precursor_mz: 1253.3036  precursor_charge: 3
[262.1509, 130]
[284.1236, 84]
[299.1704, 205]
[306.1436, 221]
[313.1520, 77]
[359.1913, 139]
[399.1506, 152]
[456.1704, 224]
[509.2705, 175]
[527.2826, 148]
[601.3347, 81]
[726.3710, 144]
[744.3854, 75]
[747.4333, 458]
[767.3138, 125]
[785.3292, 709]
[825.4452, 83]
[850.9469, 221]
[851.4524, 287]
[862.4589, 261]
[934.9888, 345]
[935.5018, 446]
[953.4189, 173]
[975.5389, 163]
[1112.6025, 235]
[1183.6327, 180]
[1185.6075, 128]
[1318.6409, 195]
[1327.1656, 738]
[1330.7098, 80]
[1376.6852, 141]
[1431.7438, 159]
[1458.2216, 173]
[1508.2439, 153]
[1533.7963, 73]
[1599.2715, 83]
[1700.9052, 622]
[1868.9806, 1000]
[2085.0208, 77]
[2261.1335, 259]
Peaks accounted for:
262.1509 → y2
284.1236 → int PAD
299.1704 → int VQA
359.1913 → b4
456.1704 → int PADD[Carbamidomethyl]
527.2826 → b6-H2O
726.3710 → b8-H2O
744.3854 → b8
747.4333 → y7
825.4452 → b9-H2O
850.9469 → y16 2+
851.4524 → y16 2+ isotope
862.4589 → y8
934.9888 → y18 2+
975.5389 → y9
1112.6025 → y10
1183.6327 → y11
1185.6075 → y22 2+
1318.6409 → y25-NH3 2+
1327.1656 → y25 2+
1330.7098 → y12
1376.6852 → y26 2+
1431.7438 → y13
1458.2216 → y27 2+
1700.9052 → y16
1868.9806 → y18
Top candidate: GSITSVQAVYVPADD[Carbamidomethyl]LTDPAPATTFAHLDATTVLSR (0.20); alternatively GSITSVQAVYVPADDLTD[Carbamidomethyl]PAPATTFAHLDATTVLSR (0.15); alternatively GSITSVQAVYVPAD[Carbamidomethyl]DLTDPAPATTFAHLDATTVLSR (0.05)

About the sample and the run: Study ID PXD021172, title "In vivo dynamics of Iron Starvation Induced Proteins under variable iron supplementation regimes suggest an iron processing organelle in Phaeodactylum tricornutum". The origin of the sample is Phaeodactylum tricornutum. Experimental condition: material: cells. The digesting enzyme was trypsin. What were the spectra measured on? Q Exactive Plus.